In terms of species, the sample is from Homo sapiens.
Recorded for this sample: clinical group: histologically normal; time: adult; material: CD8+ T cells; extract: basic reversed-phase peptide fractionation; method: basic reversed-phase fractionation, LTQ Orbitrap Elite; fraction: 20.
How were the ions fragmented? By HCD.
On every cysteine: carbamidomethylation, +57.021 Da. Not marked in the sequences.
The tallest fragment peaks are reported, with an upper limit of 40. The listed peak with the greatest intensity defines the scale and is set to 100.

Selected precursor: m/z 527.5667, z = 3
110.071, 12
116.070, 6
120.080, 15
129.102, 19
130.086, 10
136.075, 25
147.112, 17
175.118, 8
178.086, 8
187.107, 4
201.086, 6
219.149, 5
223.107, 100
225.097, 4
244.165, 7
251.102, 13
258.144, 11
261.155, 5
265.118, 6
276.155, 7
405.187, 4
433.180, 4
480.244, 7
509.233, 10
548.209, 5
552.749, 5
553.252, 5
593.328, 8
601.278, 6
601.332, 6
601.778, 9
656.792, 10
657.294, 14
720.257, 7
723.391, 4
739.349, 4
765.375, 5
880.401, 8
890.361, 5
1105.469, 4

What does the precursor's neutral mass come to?
The calculation (m/z − 1.00728) × 3 returns 1579.678 Da.

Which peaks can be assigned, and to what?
{"y1": 147.112, "y2": 276.155, "y4": 480.244, "y5": 593.328, "y7": 765.375, "y8": 880.401, "y9 2+": 509.233, "y10 2+": 552.749, "y11 2+": 601.278, "b2": 251.102, "y1-H2O": 129.102, "y1-NH3": 130.086, "y2-H2O": 258.144, "y12-H2O 2+": 656.792, "a2": 223.107, "internal SH": 225.097, "immonium H": 110.071, "immonium F": 120.080, "immonium Y": 136.075, "y10 2+ iso1": 553.252, "y12-H2O 2+ iso1": 657.294}

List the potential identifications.
SYEPSHDGDLGFEK
Estimated confidence: 99%